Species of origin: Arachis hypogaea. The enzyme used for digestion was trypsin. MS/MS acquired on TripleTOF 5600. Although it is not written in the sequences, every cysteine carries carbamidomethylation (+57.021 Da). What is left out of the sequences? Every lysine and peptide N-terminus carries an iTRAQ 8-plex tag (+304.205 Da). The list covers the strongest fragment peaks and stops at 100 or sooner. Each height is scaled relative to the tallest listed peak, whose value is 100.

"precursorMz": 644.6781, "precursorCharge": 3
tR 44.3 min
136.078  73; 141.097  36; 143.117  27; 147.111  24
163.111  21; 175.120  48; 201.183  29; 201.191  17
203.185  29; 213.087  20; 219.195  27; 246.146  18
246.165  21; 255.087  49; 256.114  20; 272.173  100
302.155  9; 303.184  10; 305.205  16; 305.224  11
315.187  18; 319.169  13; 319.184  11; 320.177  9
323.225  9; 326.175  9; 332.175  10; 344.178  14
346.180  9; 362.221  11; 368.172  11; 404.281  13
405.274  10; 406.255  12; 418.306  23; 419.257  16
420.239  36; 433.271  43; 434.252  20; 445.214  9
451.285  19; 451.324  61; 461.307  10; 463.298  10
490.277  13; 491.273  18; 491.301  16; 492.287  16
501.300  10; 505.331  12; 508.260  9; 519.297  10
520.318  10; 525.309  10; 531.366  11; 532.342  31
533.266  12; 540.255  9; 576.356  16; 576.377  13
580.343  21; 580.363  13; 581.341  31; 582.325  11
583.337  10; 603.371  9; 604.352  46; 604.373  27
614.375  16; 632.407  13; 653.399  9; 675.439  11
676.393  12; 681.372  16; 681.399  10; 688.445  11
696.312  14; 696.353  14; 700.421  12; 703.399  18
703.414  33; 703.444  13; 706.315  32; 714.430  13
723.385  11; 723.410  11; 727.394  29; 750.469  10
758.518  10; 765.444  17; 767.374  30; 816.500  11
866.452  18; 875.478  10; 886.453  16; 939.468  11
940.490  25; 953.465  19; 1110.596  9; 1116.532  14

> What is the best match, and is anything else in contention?
EGLVIYSVAYVDGSR 0.99

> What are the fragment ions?
imm(Y) at 136.08, y1 at 175.12, y3 at 319.17, a1 at 406.26, b1 at 434.25, b2 at 491.27, y5 at 533.27, a3 at 576.36, b3 at 604.35, y7 at 767.37, b5 at 816.50, y8 at 866.45, y9 at 953.47, y10 at 1116.53

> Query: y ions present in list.
y1, y3, y5, y7, y8, y9 and y10.

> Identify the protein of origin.
Amine oxidase (Ahy_B03g068718, A0A445AAM6), residues 376 to 390.

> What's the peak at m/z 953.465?
m/z 953.465: y9, the last 9 residues (SVAYVDGSR), charge 1+.